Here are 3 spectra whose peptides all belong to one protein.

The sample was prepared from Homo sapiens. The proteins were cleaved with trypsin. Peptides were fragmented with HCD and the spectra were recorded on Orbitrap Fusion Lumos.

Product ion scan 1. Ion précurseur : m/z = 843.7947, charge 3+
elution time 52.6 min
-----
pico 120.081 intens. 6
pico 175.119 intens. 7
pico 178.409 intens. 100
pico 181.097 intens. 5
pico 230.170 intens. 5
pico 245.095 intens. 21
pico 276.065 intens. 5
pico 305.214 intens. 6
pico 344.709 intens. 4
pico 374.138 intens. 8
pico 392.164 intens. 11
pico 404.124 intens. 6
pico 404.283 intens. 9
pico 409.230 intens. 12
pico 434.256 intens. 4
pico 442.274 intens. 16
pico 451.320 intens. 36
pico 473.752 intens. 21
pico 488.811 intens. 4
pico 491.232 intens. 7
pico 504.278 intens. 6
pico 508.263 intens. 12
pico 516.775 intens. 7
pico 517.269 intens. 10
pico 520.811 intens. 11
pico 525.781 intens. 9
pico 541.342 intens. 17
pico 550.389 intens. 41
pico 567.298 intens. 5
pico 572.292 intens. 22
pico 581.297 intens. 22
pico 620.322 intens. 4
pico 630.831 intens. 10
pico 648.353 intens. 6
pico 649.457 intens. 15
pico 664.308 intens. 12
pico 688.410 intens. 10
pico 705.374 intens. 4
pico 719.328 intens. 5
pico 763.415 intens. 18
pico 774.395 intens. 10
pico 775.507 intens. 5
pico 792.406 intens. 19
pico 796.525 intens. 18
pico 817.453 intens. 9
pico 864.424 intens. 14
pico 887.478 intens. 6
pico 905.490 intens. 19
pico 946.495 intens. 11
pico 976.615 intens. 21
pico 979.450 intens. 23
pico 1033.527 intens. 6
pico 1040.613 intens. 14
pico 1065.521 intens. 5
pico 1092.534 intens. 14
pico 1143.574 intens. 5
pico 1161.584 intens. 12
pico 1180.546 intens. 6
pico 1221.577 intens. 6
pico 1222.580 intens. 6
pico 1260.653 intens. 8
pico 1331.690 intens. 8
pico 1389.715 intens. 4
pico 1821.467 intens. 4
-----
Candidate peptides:
#1 (tmtpro)-HVFEESQVAGTPM(ox)FVVK(tmtpro) [95%]
Marked peaks: 120.08 [immonium F], 245.10 [PM(ox) internal], 305.21 [cleaved tag], 344.71 [b3++], 392.16 [PM(ox)F internal], 409.23 [b4++], 442.27 [b1], 451.32 [y1], 473.75 [b5++], 488.81 [y6-CH4SO++], 491.23 [PM(ox)FV internal], 508.26 [b6-H2O++], 517.27 [b6++], 520.81 [y6++], 541.34 [b2], 550.39 [y2], 572.29 [b7-H2O++], 581.30 [b7++], 630.83 [b8++], 649.46 [y3], 688.41 [b3], 796.53 [y4], 817.45 [b4], 946.50 [b5], 976.62 [y6-CH4SO], 1033.53 [b6], 1040.61 [y6], 1143.57 [b7-H2O], 1161.58 [b7], 1260.65 [b8], 1331.69 [b9]

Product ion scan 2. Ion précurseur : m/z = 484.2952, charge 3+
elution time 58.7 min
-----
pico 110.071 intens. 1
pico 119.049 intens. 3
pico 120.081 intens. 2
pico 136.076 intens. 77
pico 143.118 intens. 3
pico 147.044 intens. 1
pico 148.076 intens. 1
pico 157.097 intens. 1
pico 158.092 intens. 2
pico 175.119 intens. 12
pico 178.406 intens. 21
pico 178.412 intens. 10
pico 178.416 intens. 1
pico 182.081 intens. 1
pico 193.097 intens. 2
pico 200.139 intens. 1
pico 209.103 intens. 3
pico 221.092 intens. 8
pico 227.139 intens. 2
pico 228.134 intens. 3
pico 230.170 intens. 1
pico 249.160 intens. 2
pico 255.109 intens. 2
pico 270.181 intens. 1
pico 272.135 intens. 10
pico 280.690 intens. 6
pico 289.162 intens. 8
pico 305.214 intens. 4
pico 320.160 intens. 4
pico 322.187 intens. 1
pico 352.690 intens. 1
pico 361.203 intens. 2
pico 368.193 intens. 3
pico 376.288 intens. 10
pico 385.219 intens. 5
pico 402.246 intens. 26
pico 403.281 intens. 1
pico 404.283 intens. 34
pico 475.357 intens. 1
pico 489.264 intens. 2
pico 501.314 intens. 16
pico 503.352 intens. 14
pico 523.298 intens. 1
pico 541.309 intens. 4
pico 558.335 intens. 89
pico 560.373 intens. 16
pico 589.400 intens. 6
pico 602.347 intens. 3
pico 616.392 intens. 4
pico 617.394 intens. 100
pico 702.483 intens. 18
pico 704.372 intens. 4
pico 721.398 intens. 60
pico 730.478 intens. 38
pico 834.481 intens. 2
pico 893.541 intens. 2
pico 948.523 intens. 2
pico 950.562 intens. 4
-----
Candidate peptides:
#1 (tmtpro)-VVGGIYGVLNR [99%]
Marked peaks: 136.08 [immonium Y], 157.10 [VG internal], 158.09 [y1-NH3], 175.12 [y1], 193.10 [YG-CO internal], 200.14 [LN-CO internal], 221.09 [YG internal], 228.13 [LN internal], 270.18 [GVL internal], 272.14 [y2-NH3], 289.16 [y2], 305.21 [cleaved tag], 320.16 [YGV internal], 352.69 [y6-NH3++], 361.20 [y6++], 376.29 [a1], 385.22 [y3-NH3], 402.25 [y3], 404.28 [b1], 475.36 [a2], 501.31 [y4], 503.35 [b2], 541.31 [y5-NH3], 558.34 [y5], 560.37 [b3], 589.40 [a4], 617.39 [b4], 702.48 [a5], 704.37 [y6-NH3], 721.40 [y6], 730.48 [b5], 834.48 [y7], 893.54 [b6], 948.52 [y9], 950.56 [b7]

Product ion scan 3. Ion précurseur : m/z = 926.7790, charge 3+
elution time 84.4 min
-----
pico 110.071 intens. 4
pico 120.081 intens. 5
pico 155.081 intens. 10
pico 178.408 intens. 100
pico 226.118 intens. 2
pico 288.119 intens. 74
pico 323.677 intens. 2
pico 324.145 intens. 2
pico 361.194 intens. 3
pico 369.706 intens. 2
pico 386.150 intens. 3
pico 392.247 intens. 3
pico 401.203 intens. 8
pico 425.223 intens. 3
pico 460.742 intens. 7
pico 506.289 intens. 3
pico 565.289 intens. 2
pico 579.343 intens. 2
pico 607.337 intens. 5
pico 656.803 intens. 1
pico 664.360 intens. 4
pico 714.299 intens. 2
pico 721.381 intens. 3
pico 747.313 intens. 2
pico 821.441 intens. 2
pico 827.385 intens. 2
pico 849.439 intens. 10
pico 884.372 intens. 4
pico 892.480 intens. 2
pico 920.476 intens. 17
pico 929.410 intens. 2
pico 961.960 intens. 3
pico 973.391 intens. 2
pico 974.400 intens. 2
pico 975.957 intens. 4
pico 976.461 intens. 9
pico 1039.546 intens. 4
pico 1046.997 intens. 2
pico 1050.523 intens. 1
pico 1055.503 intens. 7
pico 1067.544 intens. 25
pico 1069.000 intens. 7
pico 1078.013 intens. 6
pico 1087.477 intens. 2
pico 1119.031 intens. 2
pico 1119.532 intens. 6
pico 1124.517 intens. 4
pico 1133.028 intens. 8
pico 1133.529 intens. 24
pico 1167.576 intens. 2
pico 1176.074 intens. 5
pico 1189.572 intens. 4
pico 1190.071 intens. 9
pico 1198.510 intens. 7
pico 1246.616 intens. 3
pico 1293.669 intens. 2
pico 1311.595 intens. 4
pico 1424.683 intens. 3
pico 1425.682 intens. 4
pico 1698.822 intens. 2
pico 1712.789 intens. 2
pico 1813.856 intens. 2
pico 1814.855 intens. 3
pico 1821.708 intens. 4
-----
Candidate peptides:
#1 (tmtpro)-SNTGGQAFPQC(cam)VFDHWQILPGD [99%]
Marked peaks: 110.07 [immonium H], 120.08 [immonium F], 155.08 [PG internal], 226.12 [PQ internal], 288.12 [y3], 324.15 [HW internal], 386.15 [PQC(cam) internal], 392.25 [b1], 401.20 [y4], 506.29 [b2], 565.29 [HWQI internal], 579.34 [a3], 607.34 [b3], 664.36 [b4], 721.38 [b5], 747.31 [PQC(cam)VFD internal], 821.44 [a6], 849.44 [b6], 892.48 [a7], 920.48 [b7], 975.96 [b15++], 976.46 [b15++ 13C], 1039.55 [a8], 1050.52 [b8-NH3], 1067.54 [b8], 1069.00 [b16++], 1124.52 [b17-NH3++], 1133.03 [b17++], 1189.57 [b18++], 1190.07 [b18++ 13C], 1698.82 [b13], 1813.86 [b14], 1814.86 [b14 13C]

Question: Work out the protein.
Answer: Elongation factor 2 (EEF2, P13639).

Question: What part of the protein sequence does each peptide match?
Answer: VVGGIYGVLNR (755-765), HVFEESQVAGTPMFVVK (769-785), SNTGGQAFPQCVFDHWQILPGD (802-823).

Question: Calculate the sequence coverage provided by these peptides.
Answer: Sequence coverage is 6% (50 of 858 residues).